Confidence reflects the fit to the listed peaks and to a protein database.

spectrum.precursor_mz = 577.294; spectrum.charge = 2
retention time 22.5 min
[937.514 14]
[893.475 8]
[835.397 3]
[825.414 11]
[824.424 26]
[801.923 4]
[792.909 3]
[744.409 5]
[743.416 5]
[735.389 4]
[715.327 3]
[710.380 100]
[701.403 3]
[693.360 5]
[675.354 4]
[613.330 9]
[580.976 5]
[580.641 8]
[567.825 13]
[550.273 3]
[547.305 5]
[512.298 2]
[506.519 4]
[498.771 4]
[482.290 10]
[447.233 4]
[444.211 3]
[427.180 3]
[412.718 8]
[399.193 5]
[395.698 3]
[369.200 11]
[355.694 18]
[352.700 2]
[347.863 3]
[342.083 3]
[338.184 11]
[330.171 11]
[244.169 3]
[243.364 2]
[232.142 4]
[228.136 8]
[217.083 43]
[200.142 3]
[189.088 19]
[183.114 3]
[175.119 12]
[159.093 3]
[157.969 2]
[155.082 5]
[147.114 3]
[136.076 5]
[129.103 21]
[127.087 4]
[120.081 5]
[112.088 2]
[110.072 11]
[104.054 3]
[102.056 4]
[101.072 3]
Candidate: SELNPMLGHR
ID confidence: 0.99
Chemical formula: C48H80N16O15S; Intensity explained: 63%; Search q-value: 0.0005; Source protein: Pyruvate, phosphate dikinase (DEACI_1288, A0A8S0X7P4); Protein's organism: Acididesulfobacillus acetoxydans; Precursor neutral mass: 1152.573 Da
Fragment matches:
710.38 y_6
217.08 b_2
824.42 y_7
189.09 a_2
355.69 y_6++
937.51 y_8
175.12 y_1
369.20 y_3
330.17 b_3
110.07 imm. H
482.29 y_4
613.33 y_5
228.14 int(LN)
412.72 y_7++
693.36 y_6-NH3
102.06 imm. E
200.14 int(LN-CO)
104.05 imm. M
444.21 b_4
427.18 b_4-NH3
112.09 imm. R-NH3

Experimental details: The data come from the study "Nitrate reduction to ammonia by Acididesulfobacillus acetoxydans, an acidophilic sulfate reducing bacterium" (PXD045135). Derived from Acididesulfobacillus acetoxydans. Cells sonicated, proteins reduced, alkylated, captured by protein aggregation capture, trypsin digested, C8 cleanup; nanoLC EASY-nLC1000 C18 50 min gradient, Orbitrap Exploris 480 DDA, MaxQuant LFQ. Sample conditions: strain: DSM 29876; material: cells; medium: anoxic basal medium with glycerol and yeast extract; time: mid-exponential phase; treatment: sulfate as electron acceptor (20 mM sulfate). Protease: trypsin. Measured on Orbitrap Exploris 480 (HCD).